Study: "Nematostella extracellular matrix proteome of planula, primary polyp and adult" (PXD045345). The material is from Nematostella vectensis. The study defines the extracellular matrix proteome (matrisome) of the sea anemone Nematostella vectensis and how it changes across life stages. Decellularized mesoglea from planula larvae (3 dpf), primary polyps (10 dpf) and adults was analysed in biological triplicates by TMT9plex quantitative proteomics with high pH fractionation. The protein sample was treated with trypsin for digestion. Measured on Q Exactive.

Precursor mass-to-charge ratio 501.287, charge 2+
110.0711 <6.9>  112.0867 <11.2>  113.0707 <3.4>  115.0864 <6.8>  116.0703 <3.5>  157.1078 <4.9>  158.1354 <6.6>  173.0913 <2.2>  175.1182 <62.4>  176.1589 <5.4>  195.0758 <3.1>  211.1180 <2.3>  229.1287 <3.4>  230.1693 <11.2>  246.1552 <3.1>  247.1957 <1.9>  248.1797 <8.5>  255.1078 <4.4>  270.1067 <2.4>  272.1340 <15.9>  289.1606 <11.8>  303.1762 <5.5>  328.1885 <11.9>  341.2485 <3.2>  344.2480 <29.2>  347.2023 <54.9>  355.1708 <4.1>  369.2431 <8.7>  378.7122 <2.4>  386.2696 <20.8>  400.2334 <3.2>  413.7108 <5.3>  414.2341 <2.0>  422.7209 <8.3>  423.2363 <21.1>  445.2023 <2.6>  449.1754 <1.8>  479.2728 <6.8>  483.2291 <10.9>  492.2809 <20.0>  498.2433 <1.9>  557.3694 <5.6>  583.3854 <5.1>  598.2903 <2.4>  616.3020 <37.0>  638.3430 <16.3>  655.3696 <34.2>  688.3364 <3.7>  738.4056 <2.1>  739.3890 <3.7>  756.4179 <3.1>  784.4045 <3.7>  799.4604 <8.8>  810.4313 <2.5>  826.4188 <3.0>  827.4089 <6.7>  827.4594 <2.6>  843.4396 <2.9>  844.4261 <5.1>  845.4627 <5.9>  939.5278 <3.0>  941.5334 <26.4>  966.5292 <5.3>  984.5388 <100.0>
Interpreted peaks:
112.0867 → immonium R-NH3
157.1078 → y_1-H2O
173.0913 → int TA
175.1182 → y_1
229.1287 → y_2-NH3
230.1693 → intact tag
246.1552 → y_2
270.1067 → int PGD
328.1885 → b_4++
347.2023 → y_3
378.7122 → b_5++
386.2696 → b_1
414.2341 → b_6++
445.2023 → y_4-NH3
492.2809 → parent-H2O++
598.2903 → y_6-H2O
616.3020 → y_6
638.3430 → b_4-NH3
655.3696 → b_4
738.4056 → b_5-H2O
739.3890 → b_5-NH3
756.4179 → b_5
799.4604 → a_6
810.4313 → b_6-NH3
827.4594 → b_6
Best hit: [TMT6plex]-RPGDTAR
Est. probability: 0.90
Modifications: a TMT 6/10/11-plex tag on the N-terminus
Molecular formula: C38[13C]4H73N14[15N]O13
Share of listed intensity explained: 47%
Backbone bonds with an ion: 4 of 6
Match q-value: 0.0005
Measured neutral mass: 1000.559 Da